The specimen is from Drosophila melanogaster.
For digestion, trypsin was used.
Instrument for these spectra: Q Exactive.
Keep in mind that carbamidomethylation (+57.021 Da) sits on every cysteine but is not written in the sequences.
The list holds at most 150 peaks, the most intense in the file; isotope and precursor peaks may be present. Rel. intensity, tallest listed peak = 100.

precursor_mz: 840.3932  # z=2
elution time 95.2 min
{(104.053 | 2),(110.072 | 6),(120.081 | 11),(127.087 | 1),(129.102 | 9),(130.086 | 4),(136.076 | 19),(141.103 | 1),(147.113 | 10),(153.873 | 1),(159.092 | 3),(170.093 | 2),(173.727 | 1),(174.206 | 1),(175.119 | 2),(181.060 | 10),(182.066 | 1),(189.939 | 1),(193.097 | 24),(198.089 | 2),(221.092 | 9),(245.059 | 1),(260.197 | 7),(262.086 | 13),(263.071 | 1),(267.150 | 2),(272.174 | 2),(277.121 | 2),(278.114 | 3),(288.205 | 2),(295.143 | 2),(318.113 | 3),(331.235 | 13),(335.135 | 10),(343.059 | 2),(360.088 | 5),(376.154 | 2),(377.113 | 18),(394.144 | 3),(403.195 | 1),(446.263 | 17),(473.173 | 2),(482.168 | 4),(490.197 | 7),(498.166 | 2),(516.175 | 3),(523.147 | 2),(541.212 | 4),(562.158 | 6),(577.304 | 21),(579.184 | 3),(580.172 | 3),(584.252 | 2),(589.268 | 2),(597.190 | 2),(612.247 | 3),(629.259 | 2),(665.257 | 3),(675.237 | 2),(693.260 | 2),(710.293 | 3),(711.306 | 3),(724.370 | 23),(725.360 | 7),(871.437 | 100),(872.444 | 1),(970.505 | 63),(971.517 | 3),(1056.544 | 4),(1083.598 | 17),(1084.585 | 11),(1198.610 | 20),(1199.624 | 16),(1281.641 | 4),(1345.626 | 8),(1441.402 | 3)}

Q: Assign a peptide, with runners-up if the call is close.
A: GYNM(ox)DLVFFMDALK - secure, 99%

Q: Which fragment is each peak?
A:
mz,ion
147.113,y1+
260.197,y2+
331.235,y3+
446.263,y4+
577.304,y5+
724.370,y6+
871.437,y7+
970.505,y8+
1083.598,y9+
1198.610,y10+
221.092,b2+
335.135,b3+
482.168,b4+
597.190,b5+
710.293,b6+
129.102,y1-H2O+
130.086,y1-NH3+
318.113,b3-NH3+
579.184,b5-H2O+
580.172,b5-NH3+
693.260,b6-NH3+
193.097,a2+
262.086,NM(ox) internal
263.071,M(ox)D internal
267.150,FF-CO internal
278.114,YN internal
295.143,FF internal
376.154,M(ox)DL internal
377.113,NM(ox)D internal
394.144,FMD internal
490.197,NM(ox)DL internal
541.212,FFMD internal
104.053,imm(M)
120.081,imm(F)
136.076,imm(Y)
872.444,y7+ 13C
971.517,y8+ 13C